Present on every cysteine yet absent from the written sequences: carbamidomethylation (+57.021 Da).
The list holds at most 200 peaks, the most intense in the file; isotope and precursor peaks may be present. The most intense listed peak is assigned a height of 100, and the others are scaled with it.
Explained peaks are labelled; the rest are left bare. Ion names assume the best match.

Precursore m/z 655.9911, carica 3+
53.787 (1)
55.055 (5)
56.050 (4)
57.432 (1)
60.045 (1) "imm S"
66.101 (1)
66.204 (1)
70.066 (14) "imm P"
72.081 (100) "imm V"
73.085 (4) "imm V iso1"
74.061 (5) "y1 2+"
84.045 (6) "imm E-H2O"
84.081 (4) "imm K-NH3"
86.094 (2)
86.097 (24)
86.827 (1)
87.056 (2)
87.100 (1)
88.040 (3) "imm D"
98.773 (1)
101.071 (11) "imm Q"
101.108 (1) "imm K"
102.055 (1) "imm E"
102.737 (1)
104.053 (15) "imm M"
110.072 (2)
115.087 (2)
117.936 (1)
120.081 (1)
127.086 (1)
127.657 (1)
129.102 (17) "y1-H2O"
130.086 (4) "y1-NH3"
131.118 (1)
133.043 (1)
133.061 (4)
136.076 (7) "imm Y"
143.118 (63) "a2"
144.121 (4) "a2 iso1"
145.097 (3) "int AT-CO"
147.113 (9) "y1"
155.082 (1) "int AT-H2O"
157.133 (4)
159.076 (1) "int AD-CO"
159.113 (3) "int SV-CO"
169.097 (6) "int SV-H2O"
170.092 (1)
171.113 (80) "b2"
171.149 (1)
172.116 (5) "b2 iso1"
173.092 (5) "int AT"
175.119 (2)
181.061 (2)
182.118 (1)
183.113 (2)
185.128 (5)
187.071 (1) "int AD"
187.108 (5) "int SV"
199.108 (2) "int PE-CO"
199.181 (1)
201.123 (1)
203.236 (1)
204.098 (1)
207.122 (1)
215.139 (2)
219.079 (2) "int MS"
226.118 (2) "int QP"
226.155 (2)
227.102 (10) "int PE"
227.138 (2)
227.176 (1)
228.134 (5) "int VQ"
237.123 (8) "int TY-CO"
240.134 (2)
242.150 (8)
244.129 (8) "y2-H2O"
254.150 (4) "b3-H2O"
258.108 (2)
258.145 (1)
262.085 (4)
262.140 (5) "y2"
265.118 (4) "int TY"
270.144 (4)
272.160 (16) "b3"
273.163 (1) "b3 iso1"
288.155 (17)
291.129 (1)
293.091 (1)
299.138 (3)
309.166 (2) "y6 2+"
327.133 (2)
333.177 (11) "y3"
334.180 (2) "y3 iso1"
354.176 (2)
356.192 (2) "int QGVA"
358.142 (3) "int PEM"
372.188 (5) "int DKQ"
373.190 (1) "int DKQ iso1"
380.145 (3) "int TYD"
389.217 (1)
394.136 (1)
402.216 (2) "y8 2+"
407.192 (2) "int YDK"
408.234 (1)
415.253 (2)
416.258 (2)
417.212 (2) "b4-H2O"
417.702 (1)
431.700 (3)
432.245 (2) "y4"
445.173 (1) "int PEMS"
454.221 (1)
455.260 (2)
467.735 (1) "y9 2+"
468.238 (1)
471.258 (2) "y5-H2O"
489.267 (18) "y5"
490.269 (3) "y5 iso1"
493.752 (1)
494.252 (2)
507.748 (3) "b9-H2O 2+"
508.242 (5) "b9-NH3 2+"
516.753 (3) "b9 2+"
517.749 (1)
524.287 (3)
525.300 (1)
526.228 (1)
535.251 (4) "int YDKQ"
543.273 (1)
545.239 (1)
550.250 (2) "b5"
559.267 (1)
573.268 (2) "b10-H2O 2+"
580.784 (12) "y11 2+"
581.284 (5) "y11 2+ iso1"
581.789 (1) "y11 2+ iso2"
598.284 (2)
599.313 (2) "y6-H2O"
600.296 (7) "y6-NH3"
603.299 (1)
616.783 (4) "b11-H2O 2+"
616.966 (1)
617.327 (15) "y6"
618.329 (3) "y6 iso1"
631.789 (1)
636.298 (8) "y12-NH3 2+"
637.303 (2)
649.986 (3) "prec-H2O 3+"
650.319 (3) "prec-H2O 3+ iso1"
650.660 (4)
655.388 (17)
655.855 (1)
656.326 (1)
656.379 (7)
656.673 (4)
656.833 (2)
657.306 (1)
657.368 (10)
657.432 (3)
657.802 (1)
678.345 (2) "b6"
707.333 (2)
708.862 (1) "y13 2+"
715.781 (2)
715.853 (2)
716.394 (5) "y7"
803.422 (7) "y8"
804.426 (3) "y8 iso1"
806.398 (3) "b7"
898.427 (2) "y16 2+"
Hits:
* VATYDKQPEMSVQGVADK - almost certain
Modifications: none; Calculated monoisotopic mass: 1964.9513 Da; Bonds covered: 14 of 17; Species: Cryptococcus neoformans

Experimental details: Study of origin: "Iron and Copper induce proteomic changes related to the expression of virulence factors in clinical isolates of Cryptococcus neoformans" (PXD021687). Sample source (organism): Cryptococcus neoformans VNI. The study asks how combined iron and copper exposure changes the cytoplasmic proteome of two clinical isolates of Cryptococcus neoformans var. grubii VNI with high and low pathogenicity. Each isolate was grown in minimal medium with or without 50 µM iron plus 500 µM copper, in four biological replicates, and the conditions were compared by label-free quantitative proteomics. Recorded for this sample: strain: clinical isolate 2807 (VNI); material: cytoplasmic protein extract of yeast cells; medium: minimal medium. For digestion, trypsin was used. MS instrument: Q Exactive HF.